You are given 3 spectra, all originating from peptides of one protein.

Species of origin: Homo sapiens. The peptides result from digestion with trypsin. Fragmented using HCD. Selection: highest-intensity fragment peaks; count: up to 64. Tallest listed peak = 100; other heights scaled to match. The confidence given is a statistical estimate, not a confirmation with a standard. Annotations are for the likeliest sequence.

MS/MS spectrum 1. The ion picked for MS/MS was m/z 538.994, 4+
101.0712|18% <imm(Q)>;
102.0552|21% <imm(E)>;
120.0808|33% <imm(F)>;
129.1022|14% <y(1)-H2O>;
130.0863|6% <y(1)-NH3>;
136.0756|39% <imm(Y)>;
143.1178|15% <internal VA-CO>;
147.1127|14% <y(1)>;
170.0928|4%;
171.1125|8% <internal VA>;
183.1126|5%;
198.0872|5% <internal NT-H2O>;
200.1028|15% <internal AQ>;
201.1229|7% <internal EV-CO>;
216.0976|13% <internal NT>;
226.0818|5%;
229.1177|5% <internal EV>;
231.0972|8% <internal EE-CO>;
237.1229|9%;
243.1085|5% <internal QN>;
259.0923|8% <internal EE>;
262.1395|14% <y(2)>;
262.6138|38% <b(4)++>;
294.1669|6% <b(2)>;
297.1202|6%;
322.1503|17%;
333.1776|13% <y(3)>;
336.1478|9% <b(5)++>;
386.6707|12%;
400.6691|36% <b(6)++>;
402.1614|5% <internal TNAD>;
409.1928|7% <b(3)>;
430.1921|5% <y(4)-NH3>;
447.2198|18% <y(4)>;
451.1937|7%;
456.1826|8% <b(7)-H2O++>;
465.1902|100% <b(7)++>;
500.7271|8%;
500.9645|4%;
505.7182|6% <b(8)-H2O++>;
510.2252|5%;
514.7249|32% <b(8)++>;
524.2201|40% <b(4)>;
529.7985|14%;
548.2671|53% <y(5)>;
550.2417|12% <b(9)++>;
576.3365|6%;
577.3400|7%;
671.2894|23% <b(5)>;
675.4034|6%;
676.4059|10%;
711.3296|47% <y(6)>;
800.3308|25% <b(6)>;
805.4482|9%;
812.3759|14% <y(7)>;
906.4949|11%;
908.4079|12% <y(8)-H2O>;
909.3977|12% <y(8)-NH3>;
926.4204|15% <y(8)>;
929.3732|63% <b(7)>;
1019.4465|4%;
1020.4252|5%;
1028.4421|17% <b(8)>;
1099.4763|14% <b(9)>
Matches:
1. RHDDFEEVAQNTYTNADK, 99%

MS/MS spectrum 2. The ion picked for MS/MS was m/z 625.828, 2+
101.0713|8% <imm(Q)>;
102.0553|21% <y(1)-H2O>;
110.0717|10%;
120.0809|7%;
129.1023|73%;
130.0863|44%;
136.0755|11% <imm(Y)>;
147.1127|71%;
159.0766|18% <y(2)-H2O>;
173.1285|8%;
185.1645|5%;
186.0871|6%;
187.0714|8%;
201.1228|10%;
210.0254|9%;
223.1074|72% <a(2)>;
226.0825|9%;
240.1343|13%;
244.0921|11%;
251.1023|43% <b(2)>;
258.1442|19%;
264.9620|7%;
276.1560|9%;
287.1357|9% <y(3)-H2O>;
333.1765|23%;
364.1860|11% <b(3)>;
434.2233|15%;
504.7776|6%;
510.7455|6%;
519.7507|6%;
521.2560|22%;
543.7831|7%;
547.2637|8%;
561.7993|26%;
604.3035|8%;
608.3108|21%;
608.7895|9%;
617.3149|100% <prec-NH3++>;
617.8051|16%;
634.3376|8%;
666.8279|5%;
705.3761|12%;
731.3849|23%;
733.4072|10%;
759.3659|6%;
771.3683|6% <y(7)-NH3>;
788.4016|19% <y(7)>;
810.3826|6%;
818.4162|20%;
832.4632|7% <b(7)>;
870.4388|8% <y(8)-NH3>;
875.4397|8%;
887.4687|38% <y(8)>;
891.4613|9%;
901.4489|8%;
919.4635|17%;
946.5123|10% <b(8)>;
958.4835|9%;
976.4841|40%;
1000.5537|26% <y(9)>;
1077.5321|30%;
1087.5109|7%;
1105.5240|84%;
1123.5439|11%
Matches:
1. SYIVNRVNQGT, 99%

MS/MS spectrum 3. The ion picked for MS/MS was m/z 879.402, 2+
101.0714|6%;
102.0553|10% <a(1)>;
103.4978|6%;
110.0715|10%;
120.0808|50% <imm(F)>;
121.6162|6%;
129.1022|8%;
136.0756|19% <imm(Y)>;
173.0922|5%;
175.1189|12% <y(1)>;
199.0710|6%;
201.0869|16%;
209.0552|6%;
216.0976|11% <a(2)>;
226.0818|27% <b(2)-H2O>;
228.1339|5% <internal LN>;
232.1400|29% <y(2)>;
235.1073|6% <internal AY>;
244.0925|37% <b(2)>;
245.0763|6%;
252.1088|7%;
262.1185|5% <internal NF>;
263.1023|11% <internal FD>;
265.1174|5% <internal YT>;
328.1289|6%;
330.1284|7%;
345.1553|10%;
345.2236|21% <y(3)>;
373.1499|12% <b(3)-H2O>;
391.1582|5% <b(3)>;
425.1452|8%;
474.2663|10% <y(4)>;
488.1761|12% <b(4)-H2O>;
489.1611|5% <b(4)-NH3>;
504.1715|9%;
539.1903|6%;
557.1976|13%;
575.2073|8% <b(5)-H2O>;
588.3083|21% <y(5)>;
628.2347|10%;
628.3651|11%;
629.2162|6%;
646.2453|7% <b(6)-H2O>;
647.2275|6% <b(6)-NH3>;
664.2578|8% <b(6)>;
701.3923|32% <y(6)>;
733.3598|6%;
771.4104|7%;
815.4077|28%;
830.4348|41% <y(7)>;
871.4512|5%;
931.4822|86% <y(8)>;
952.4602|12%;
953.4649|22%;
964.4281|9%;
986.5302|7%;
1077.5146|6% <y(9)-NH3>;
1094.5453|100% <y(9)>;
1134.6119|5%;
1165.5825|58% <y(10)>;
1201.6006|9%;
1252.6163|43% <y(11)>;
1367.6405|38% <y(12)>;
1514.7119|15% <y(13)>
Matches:
1. ENFDSAYTELNEIGR, 99%

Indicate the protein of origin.
Kalirin (KALRN, O60229).